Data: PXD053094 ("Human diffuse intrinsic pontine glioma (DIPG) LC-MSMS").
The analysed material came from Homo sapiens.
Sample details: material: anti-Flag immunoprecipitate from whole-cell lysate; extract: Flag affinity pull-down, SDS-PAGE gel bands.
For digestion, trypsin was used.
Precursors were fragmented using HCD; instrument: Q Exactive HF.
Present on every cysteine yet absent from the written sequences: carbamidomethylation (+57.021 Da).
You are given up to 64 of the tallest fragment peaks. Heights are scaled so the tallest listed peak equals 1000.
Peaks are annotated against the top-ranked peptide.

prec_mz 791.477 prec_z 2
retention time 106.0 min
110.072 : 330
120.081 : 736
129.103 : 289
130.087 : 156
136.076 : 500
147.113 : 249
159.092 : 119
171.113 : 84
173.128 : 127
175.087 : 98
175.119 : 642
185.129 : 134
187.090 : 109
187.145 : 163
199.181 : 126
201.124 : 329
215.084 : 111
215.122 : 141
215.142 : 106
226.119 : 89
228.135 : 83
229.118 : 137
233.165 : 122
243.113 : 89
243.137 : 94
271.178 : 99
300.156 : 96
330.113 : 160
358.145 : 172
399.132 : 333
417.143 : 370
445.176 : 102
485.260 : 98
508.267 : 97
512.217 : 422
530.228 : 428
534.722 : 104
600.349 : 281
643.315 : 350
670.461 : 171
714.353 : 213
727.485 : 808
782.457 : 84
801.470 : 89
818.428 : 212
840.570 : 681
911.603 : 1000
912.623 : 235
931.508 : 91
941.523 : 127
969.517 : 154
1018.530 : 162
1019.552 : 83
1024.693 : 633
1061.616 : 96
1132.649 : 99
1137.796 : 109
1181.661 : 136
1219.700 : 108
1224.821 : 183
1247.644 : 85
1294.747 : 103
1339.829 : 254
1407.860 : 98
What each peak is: y1 at 175.119; y6 at 670.461; y7 at 727.485; y8 at 840.570; y9 at 911.603; y10 at 1024.693; y12 at 1224.821; b3 at 358.145; b4 at 445.176; b10 at 969.517; b12 at 1181.661; b13 at 1294.747; y2-NH3 at 271.178; b2-H2O at 243.113; int(LGG) at 228.135
Peptide call: M[+15.9949]LD[-18.0106]SLLALGGLVLLR
Assignment confidence: very weak, 30%
Alternatives: another sequence or form (moderate, 70%)